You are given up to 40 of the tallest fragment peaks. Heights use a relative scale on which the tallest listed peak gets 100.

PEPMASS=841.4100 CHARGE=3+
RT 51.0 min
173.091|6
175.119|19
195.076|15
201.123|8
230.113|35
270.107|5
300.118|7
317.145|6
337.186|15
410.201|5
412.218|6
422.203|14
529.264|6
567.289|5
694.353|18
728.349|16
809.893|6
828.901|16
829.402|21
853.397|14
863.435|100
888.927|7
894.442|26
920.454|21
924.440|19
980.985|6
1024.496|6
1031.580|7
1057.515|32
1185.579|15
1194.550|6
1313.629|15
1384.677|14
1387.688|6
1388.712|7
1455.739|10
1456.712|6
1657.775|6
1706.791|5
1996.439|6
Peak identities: 920.454 = y9 | 1057.515 = y10 +H | 529.264 = y10(2+) | 1185.579 = y11 +Q | 1313.629 = y12 +Q | 1384.677 = y13 +A | 728.349 = y14(2+) +A | 809.893 = y15(2+) +Y | 853.397 = y16(2+) +S | 888.927 = y17(2+) +A | 924.440 = y18(2+) +A | 980.985 = y19(2+) +L | 1024.496 = y20(2+) +S | 230.113 = b2 +TQ | 317.145 = b3 +S | 300.118 = b3-NH3
Putative peptide: TQSSASLAASYAAQQHPQAAASYRG
Estimated confidence: 0.99
Modifications: none
Formula: C106H164N34O38
Error: +5.4 ppm
Protein match: RNA-binding protein 14 (RBM14, Q96PK6)
Location: 518-542
Taxon: Homo sapiens
Residues the ladder does not order: T1-Q2, S4-A5, P17-G25

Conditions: Sampled organism(s): Homo sapiens. Sample conditions: material: lymph node metastasis tissue; clinical group: metastatic melanoma; extract: tryptic peptides, SCX fractionated; method: nano-LC C18, Q Exactive top10 DDA; fraction: SCX fraction 60 mM KCl. Fragmentation: HCD.